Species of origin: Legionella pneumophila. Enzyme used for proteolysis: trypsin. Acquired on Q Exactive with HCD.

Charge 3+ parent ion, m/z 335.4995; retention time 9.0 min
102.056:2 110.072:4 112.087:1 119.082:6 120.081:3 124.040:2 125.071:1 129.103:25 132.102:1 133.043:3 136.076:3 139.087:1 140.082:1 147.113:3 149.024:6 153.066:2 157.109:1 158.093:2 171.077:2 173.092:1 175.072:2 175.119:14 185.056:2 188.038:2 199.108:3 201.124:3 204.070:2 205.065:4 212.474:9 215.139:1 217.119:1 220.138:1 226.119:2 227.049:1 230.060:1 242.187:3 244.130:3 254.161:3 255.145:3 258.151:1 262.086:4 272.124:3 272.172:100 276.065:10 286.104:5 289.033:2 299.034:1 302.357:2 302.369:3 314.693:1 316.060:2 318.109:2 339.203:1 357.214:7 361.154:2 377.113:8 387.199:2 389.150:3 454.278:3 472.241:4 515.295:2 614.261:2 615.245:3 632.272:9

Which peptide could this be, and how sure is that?
TC[Carbamidomethyl]DIKDPR
Probability correct: 0.99

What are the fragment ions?
y1 = 175.119, y2 = 272.172, y3 = 387.199, y4 = 515.295, y4(2+) = 258.151, y5(2+) = 314.693, b2 = 262.086, b3 = 377.113, y1-H2O = 157.109, y1-NH3 = 158.093, y2-H2O = 254.161, y2-NH3 = 255.145, int. IK = 242.187, int. KD = 244.130, int. C[Carbamidomethyl]D = 276.065, int. DIK = 357.214, int. C[Carbamidomethyl]DI = 389.150, int. DIKD = 472.241, Imm-R-NH3 = 112.087, Imm-C(cam) = 133.043

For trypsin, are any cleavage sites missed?
1, located after K5.

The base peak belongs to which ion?
Assignment for m/z 272.172: y2, i.e. the last 2 residues (PR), charge 1+.